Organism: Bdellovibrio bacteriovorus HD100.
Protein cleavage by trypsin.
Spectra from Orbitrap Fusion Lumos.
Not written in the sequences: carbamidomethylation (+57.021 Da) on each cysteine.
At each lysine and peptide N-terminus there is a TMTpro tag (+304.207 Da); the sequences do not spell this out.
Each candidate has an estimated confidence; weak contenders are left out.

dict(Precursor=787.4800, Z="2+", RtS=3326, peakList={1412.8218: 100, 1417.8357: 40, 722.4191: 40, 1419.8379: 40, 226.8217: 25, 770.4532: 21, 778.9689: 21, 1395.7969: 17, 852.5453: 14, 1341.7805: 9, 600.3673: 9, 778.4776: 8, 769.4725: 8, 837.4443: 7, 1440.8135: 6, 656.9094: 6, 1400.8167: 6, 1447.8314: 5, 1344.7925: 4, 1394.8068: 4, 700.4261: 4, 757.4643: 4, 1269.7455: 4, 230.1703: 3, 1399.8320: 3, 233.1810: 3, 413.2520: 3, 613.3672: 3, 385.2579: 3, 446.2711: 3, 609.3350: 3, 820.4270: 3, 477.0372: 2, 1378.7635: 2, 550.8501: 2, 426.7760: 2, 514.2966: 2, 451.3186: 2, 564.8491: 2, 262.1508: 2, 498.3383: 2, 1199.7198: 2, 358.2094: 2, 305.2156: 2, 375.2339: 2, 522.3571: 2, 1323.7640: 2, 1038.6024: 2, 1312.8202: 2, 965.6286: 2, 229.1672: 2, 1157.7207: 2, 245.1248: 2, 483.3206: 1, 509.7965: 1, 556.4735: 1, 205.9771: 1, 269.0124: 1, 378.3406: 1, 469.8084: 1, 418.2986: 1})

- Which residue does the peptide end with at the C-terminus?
  Arginine, R.

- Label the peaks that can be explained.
  262.1508  y2+ +SR
375.2339  y3+ +L
446.2711  y4+ +A
609.3350  y5+ +Y
722.4191  y6+ +L
837.4443  y7+ +D
852.5453  b2+ +KD
965.6286  b3+ +L
564.8491  b4++ +Y
1199.7198  b5+ +A
600.3673  b5++
1312.8202  b6+ +L
656.9094  b6++
1399.8320  b7+ +S
700.4261  b7++
245.1248  y2-NH3+
358.2094  y3-NH3+
820.4270  y7-NH3+
778.4776  precursor-H2O++
778.9689  precursor-NH3++
305.2156  tag ion

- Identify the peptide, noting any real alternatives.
  KDLYALSR (99%)

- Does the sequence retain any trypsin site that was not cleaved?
  1; cleavage was missed after K1.